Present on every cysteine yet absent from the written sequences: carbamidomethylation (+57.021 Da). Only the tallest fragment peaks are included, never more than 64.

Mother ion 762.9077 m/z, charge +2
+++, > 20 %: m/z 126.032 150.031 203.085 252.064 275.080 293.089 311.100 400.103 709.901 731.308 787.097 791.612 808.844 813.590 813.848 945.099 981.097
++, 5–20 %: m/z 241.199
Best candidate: none found
Measured neutral mass: 1523.801 Da

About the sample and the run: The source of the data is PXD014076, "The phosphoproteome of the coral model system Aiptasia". organism=Exaiptasia diaphana. The sample: material: whole anemones; extract: TiO2 phosphopeptide enrichment after high pH fractionation. Proteins were subjected to digestion with trypsin. Processing: isotope clusters collapsed and converted to charge 1; other peaks left as measured.